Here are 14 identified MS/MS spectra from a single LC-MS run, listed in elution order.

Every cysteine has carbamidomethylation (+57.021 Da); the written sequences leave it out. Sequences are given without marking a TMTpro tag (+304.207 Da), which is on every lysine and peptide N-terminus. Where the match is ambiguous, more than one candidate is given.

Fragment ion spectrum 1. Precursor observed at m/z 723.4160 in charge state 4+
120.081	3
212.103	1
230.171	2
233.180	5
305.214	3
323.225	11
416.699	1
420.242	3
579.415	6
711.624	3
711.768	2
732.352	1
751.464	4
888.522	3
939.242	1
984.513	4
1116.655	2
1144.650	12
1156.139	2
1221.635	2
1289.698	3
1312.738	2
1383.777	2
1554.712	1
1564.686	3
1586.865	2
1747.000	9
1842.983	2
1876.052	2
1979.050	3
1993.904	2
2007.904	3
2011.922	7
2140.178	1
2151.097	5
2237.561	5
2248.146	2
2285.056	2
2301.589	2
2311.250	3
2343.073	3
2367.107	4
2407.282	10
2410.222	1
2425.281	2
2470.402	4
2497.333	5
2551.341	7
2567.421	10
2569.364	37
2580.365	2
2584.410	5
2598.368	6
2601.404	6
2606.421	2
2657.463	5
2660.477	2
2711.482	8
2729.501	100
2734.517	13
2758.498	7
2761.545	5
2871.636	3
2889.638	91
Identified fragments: 1747.00 (y11+); 1876.05 (y12+); 420.24 (b1+); 1144.65 (b4+); 1312.74 (b6+); 1383.78 (b7+); 1116.66 (a4+); 305.21 (intact tag)
Best match: DKYEPAAVSEHGDKK [probable, 90%]

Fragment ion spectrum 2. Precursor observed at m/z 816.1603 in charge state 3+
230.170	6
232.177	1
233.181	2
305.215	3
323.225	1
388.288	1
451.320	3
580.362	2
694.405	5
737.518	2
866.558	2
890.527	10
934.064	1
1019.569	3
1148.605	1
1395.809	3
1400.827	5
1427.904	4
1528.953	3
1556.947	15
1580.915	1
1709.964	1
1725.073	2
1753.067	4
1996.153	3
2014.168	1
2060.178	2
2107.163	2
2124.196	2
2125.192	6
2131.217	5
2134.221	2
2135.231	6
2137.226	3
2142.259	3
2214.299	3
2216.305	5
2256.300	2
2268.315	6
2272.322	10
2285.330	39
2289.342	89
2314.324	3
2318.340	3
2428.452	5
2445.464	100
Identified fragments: 451.32 (y1+); 580.36 (y2+); 694.41 (y3+); 890.53 (y5+); 1019.57 (y6+); 1148.61 (y7+); 1580.92 (y8+); 1709.96 (y9+); 737.52 (b1+); 866.56 (b2+); 1427.90 (b4+); 1556.95 (b5+); 1753.07 (b7+); 934.06 (b8++); 1996.15 (b9+); 1528.95 (a5+); 1725.07 (a7+); 305.22 (intact tag)
Best match: KEKEEPVNEK [probable, 90%]

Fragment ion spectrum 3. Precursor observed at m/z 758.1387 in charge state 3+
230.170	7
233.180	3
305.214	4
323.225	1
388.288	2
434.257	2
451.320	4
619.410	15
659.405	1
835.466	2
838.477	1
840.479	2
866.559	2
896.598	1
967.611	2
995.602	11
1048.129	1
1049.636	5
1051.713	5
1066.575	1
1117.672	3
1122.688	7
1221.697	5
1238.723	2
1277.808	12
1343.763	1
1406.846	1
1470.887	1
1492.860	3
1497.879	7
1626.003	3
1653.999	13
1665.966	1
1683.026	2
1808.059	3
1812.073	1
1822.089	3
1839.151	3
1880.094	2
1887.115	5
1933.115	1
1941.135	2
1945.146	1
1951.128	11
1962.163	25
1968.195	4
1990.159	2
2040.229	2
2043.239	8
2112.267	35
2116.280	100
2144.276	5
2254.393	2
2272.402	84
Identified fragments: 451.32 (y1+); 619.41 (y3+); 1051.71 (y4+); 1277.81 (y6+); 1406.85 (y7+); 1839.15 (y8+); 434.26 (b1+); 866.56 (b2+); 995.60 (b3+); 1221.70 (b5+); 1654.00 (b6+); 1822.09 (b8+); 967.61 (a3+); 1626.00 (a6+); 2272.40 (precursor+); 305.21 (intact tag)
Best match: EKEPEKPAK [confident, 99%]

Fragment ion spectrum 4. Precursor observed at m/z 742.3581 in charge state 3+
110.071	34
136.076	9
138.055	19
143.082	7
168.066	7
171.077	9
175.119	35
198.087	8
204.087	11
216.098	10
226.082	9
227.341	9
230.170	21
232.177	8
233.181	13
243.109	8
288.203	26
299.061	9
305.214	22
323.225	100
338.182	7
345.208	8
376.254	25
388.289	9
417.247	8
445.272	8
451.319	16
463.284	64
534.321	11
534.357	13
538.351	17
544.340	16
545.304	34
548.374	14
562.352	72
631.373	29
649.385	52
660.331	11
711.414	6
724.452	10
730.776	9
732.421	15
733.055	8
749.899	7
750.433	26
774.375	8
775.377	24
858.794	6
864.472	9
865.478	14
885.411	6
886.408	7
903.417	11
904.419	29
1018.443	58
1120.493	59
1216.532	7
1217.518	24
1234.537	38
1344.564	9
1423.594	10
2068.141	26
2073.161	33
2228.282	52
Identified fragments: 175.12 (y1+); 288.20 (y2+); 417.25 (y3+); 545.30 (y4+); 660.33 (y5+); 774.38 (y6+); 903.42 (y7+); 1018.44 (y8+); 376.25 (b1+); 463.28 (b2+); 562.35 (b3+); 649.39 (b4+); 750.43 (b5+); 864.47 (b6+); 885.41 (y7-H2O+); 1344.56 (y11-NH3+); 445.27 (b2-H2O+); 544.34 (b3-H2O+); 631.37 (b4-H2O+); 732.42 (b5-H2O+); 534.36 (a3+); 198.09 (int(TN-H2O)); 216.10 (int(TN)); 243.11 (int(NQ)); 305.21 (intact tag)
Best match: ASVSTNQNTDENDQELR [confident, 99%]

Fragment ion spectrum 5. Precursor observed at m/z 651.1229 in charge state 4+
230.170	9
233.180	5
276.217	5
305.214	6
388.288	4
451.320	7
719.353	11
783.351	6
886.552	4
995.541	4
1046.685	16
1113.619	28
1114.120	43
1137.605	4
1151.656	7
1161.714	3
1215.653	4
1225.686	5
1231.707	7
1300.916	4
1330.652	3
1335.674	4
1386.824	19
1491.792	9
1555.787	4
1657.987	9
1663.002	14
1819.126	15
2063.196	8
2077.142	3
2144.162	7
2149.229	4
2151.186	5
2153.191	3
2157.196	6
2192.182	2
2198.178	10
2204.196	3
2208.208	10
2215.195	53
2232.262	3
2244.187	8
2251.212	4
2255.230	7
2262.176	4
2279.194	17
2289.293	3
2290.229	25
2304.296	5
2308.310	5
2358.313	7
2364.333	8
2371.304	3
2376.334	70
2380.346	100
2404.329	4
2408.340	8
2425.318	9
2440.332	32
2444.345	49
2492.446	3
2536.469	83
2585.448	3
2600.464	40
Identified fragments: 451.32 (y1+); 1046.69 (y3+); 1161.71 (y4+); 1386.82 (y6+); 1819.13 (y7+); 2063.20 (y9+); 783.35 (b4+); 1215.65 (b5+); 1555.79 (b8+); 719.35 (b4-CH4SO+); 1151.66 (b5-CH4SO+); 1491.79 (b8-CH4SO+); 305.21 (intact tag)
Best match: M[Oxidation]SEDKPQDYKK [probable, 90%]

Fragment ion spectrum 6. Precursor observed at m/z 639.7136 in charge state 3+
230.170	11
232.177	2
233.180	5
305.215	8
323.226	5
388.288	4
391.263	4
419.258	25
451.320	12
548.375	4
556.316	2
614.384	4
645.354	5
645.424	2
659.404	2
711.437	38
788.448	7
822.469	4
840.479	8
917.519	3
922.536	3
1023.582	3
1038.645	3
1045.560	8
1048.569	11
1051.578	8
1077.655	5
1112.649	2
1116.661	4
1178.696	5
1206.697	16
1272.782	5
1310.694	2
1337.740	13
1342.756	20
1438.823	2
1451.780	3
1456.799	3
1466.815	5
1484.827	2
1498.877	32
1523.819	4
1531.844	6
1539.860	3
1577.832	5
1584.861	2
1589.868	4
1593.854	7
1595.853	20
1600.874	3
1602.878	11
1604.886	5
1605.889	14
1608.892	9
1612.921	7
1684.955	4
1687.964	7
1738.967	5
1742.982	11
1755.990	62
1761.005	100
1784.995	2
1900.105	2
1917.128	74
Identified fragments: 451.32 (y1+); 614.38 (y2+); 711.44 (y3+); 840.48 (y4+); 1272.78 (y5+); 1498.88 (y7+); 419.26 (b1+); 645.35 (b3+); 1077.66 (b4+); 1206.70 (b5+); 1466.82 (b7+); 822.47 (y4-H2O+); 391.26 (a1+); 1178.70 (a5+); 1438.82 (a7+); 1917.13 (precursor+); 659.40 (int(PEK)); 788.45 (int(PEKE)); 1048.57 (int(PEKEPY)); 305.22 (intact tag)
Best match: NPEKEPYK [confident, 99%]

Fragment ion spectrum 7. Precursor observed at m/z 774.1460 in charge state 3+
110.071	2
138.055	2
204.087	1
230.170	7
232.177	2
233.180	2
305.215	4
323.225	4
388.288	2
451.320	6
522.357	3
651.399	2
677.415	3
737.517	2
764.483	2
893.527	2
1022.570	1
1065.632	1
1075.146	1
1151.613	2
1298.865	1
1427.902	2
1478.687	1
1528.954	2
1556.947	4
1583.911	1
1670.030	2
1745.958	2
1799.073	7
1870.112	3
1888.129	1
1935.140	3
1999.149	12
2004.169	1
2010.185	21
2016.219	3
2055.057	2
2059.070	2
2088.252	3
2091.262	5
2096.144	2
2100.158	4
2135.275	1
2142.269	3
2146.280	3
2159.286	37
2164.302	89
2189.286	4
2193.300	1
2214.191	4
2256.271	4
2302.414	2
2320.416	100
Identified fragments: 451.32 (y1+); 522.36 (y2+); 651.40 (y3+); 764.48 (y4+); 893.53 (y5+); 1022.57 (y6+); 1151.61 (y7+); 1583.91 (y8+); 737.52 (b1+); 1298.87 (b3+); 1427.90 (b4+); 1556.95 (b5+); 1670.03 (b6+); 1799.07 (b7+); 1870.11 (b8+); 1528.95 (a5+); 2320.42 (precursor+); 305.22 (intact tag)
Best match: KKEEELEAK [probable, 90%]

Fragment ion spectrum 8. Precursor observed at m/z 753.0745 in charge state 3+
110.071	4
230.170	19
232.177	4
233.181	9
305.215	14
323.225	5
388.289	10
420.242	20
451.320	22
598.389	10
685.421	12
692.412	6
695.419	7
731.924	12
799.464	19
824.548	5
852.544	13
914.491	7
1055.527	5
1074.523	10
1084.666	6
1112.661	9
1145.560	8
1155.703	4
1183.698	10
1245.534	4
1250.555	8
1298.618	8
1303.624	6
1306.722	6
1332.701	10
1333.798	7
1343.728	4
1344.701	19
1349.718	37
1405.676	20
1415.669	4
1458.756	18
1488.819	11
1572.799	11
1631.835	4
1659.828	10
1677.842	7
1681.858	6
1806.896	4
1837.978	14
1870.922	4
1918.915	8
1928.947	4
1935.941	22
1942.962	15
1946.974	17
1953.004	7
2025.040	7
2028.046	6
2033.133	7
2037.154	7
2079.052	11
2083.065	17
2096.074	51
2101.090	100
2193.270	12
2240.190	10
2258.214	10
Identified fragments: 451.32 (y1+); 598.39 (y2+); 685.42 (y3+); 799.46 (y4+); 914.49 (y5+); 1074.52 (y6+); 1145.56 (y7+); 1405.68 (y9+); 1837.98 (y10+); 420.24 (b1+); 852.54 (b2+); 1112.66 (b4+); 1183.70 (b5+); 1343.73 (b6+); 1458.76 (b7+); 1572.80 (b8+); 1659.83 (b9+); 1806.90 (b10+); 824.55 (a2+); 1084.67 (a4+); 1155.70 (a5+); 1631.84 (a9+); 305.22 (intact tag)
Best match: DKPYACDNSFK [confident, 99%]

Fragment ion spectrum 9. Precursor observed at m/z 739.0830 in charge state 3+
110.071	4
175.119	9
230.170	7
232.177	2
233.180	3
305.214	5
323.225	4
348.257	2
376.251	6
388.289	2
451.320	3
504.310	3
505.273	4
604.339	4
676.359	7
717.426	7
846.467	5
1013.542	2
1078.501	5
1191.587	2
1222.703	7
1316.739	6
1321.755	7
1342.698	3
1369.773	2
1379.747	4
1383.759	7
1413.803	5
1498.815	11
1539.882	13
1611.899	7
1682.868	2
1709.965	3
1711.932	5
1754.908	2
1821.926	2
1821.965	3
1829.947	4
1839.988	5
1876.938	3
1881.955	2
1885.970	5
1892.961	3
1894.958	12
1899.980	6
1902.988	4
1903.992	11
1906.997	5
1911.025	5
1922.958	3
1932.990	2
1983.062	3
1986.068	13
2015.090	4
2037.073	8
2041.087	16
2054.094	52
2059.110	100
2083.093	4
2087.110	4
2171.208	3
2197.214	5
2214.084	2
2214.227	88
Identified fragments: 175.12 (y1+); 505.27 (y4+); 604.34 (y5+); 717.43 (y6+); 846.47 (y7+); 1539.88 (y10+); 1711.93 (y12+); 1839.99 (y13+); 376.25 (b1+); 504.31 (b2+); 676.36 (b4+); 1222.70 (b6+); 1369.77 (b7+); 1498.82 (b8+); 1611.90 (b9+); 1821.97 (y13-H2O+); 348.26 (a1+); 305.21 (intact tag)
Best match: AQGDNKFEIVTTQR [confident, 99%]

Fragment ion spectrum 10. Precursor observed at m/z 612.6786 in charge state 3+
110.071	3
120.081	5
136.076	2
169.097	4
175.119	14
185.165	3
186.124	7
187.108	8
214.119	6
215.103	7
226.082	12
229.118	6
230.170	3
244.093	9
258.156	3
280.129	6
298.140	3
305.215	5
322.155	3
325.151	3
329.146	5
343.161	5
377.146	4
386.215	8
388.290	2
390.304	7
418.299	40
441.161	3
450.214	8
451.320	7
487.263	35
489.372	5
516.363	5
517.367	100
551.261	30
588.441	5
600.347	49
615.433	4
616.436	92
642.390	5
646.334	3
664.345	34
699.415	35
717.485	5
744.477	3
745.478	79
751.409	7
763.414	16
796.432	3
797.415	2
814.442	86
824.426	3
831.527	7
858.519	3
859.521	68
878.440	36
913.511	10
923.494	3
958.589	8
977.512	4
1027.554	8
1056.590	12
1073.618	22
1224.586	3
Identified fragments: 175.12 (y1+); 322.16 (y2+); 450.21 (y3+); 551.26 (y4+); 664.35 (y5+); 763.41 (y6+); 878.44 (y7+); 977.51 (y8+); 418.30 (b1+); 517.37 (b2+); 616.44 (b3+); 745.48 (b4+); 859.52 (b5+); 958.59 (b6+); 1073.62 (b7+); 258.16 (y2-CH4SO+); 386.22 (y3-CH4SO+); 487.26 (y4-CH4SO+); 600.35 (y5-CH4SO+); 646.33 (y5-H2O+); 699.42 (y6-CH4SO+); 814.44 (y7-CH4SO+); 913.51 (y8-CH4SO+); 1027.55 (y9-CH4SO+); 1056.59 (b7-NH3+); 390.30 (a1+); 489.37 (a2+); 588.44 (a3+); 717.49 (a4+); 831.53 (a5+); 186.12 (int(NV-CO)); 187.11 (int(VD-CO)); 214.12 (int(NV)); 215.10 (int(VD)); 226.08 (int(EN-H2O)); 229.12 (int(VE)); 244.09 (int(EN)); 325.15 (int(VEN-H2O)); 329.15 (int(NVD)); 343.16 (int(VEN)); 305.22 (intact tag)
Best match: LVVENVDVLTQM[Oxidation]R [confident, 99%]

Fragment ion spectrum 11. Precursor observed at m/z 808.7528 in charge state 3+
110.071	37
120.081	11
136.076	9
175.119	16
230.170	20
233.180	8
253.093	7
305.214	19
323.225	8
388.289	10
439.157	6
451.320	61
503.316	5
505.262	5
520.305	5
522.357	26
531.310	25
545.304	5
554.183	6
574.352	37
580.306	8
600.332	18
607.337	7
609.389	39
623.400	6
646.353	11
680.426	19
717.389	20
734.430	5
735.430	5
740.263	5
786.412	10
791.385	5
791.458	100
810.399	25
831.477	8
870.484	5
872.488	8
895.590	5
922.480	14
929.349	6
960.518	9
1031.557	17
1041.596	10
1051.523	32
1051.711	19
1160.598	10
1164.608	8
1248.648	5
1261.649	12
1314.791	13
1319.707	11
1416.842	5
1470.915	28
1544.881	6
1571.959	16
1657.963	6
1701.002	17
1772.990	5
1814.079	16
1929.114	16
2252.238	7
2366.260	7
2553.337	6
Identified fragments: 175.12 (y1+); 545.30 (y5+); 646.35 (y6+); 717.39 (y7+); 580.31 (y11++); 520.31 (b3+); 607.34 (b4+); 922.48 (b7+); 1051.52 (b8+); 1164.61 (b9+); 791.39 (b6-H2O+); 305.21 (intact tag)
Best match: GSASSDLELTEAELATAEAVR [probable, 90%]

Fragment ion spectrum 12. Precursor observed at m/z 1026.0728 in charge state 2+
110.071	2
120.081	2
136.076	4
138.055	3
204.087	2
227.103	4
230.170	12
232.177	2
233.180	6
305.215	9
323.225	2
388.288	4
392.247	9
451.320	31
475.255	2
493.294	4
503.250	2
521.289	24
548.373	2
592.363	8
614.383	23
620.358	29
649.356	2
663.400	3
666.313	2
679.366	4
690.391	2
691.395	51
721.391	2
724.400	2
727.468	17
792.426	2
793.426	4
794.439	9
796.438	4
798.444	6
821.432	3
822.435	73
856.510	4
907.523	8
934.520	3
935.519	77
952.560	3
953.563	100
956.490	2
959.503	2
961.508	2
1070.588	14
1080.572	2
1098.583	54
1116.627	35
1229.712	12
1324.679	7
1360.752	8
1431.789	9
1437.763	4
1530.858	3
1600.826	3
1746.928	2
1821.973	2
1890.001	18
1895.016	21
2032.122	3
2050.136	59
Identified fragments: 451.32 (y1+); 614.38 (y2+); 727.47 (y3+); 856.51 (y4+); 953.56 (y5+); 1116.63 (y6+); 1229.71 (y7+); 1360.75 (y8+); 1431.79 (y9+); 1530.86 (y10+); 392.25 (b1+); 521.29 (b2+); 620.36 (b3+); 691.40 (b4+); 822.44 (b5+); 935.52 (b6+); 1098.58 (b7+); 1324.68 (b9+); 1437.76 (b10+); 1600.83 (b11+); 1080.57 (b7-H2O+); 493.29 (a2+); 592.36 (a3+); 663.40 (a4+); 794.44 (a5+); 907.52 (a6+); 1070.59 (a7+); 227.10 (int(PE)); 503.25 (int(LYPE)); 136.08 (imm(Y)); 305.22 (intact tag)
Best match: SEVAMLYPELYK [confident, 99%]

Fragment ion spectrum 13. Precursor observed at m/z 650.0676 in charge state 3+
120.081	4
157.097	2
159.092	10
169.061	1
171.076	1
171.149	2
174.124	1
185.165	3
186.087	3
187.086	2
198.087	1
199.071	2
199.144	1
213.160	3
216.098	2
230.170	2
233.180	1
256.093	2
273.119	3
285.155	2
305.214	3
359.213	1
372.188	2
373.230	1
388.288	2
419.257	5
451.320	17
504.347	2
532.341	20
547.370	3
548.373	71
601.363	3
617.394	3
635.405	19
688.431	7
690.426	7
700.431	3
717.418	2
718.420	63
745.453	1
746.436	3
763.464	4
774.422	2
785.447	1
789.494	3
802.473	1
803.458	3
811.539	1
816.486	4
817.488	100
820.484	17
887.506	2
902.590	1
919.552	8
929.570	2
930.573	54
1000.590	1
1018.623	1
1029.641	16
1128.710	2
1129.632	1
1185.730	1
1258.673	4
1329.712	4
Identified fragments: 451.32 (y1+); 548.37 (y2+); 635.41 (y3+); 763.46 (y4+); 820.48 (y5+); 919.55 (y6+); 1018.62 (y7+); 419.26 (b1+); 532.34 (b2+); 718.42 (b3+); 817.49 (b4+); 930.57 (b5+); 1029.64 (b6+); 1128.71 (b7+); 1185.73 (b8+); 617.39 (y3-H2O+); 745.45 (y4-H2O+); 746.44 (y4-NH3+); 373.23 (y4-H2O++); 802.47 (y5-H2O+); 803.46 (y5-NH3+); 504.35 (a2+); 690.43 (a3+); 789.49 (a4+); 157.10 (int(VG)); 171.15 (int(VV-CO)); 185.17 (int(VL-CO)); 186.09 (int(GQ)); 198.09 (int(QS-H2O)); 199.14 (int(VV)); 213.16 (int(VL)); 216.10 (int(QS)); 273.12 (int(GQS)); 285.16 (int(VGQ)); 372.19 (int(VGQS)); 159.09 (imm(W)); 305.21 (intact tag)
Best match: NLWVLVVGQSPK [confident, 99%]

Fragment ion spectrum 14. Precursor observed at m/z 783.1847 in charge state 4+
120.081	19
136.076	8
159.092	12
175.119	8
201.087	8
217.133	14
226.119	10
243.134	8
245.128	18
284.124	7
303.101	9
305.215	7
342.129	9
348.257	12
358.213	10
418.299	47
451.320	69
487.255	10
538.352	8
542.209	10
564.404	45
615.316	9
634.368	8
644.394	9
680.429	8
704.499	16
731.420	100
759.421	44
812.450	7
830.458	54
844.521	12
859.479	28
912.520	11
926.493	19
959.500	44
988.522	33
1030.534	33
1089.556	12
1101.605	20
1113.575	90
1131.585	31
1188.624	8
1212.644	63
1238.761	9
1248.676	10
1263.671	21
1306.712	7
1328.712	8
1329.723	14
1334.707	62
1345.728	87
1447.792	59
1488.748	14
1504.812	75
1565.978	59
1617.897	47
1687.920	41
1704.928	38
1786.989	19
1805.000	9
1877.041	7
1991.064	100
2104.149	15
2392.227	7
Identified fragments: 175.12 (y1+); 634.37 (y6+); 731.42 (y7+); 859.48 (y8+); 988.52 (y9+); 1101.61 (y10+); 1248.68 (y11+); 1345.73 (y12+); 1687.92 (y16+); 418.30 (b1+); 644.39 (b3+); 759.42 (b4+); 830.46 (b5+); 959.50 (b6+); 1030.53 (b7+); 1131.59 (b8+); 1329.72 (b10+); 1328.71 (y12-NH3+); 812.45 (b5-H2O+); 1113.58 (b8-H2O+); 1212.64 (b9-H2O+); 201.09 (int(AE)); 217.13 (int(PF-CO)); 226.12 (int(QP)); 243.13 (int(LE)); 245.13 (int(PF)); 342.13 (int(PED)); 358.21 (int(PFL)); 487.26 (int(PFLE)); 542.21 (int(PEDAE)); 615.32 (int(PFLEQ)); 120.08 (imm(F)); 305.22 (intact tag)
Best match: IPEDAEATVVLVGSVPFLEQPAAAFVR [confident, 99%]

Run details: This sample is of Rattus norvegicus origin. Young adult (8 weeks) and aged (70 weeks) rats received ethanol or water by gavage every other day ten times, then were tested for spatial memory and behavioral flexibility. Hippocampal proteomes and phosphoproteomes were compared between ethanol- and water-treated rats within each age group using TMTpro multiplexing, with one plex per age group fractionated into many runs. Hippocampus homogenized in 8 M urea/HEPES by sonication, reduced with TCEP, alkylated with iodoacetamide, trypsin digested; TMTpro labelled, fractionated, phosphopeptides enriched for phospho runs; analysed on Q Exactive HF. Experimental condition: material: hippocampus; time: young adult (8 weeks old at start); tmt mix: ethanol gavage and water gavage rats; fraction: 5. The digestion used trypsin. Measurements were performed with Q Exactive HF as the instrument.